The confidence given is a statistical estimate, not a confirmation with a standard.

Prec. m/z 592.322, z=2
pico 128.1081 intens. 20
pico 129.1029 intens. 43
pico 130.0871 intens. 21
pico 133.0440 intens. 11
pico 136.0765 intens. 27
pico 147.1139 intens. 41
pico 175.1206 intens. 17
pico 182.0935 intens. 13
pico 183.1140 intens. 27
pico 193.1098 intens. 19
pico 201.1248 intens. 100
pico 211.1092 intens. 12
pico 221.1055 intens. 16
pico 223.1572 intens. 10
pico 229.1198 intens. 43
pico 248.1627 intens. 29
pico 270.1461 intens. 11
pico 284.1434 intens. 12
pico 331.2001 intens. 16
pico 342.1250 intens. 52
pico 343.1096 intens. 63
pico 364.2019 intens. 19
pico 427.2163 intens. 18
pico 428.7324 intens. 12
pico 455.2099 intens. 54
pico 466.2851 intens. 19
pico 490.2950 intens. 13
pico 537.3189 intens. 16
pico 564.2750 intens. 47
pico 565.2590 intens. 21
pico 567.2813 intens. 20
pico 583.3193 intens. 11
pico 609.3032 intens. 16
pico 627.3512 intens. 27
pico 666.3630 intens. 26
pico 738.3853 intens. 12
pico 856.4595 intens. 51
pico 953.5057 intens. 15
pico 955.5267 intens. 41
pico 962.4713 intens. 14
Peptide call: EVVTQHLETK
ID confidence: 99%
Other contenders: none close
Elemental formula: C51H86N14O18 | Monoisotopic mass: 1182.6245 Da | Observed mass: 1182.629 Da
Peak annotations:
* 201.1248 = a2
* 856.4595 = y7
* 129.1029 = y1-H2O
* 229.1198 = b2
* 955.5267 = y8
* 147.1139 = y1
* 248.1627 = y2
* 627.3512 = y5
* 130.0871 = y1-NH3
* 490.2950 = y4
* 211.1092 = b2-H2O
* 428.7324 = y7++
* 738.3853 = y6-NH3
* 583.3193 = p-H2O++

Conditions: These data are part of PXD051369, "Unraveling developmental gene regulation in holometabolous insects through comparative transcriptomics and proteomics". Species: Bombyx mori. Sample conditions: material: whole animal; time: egg, freshly laid (white); stage: egg. Enzymatic digestion was performed using trypsin. MS2 spectra: HCD, acquired on Orbitrap Exploris 480.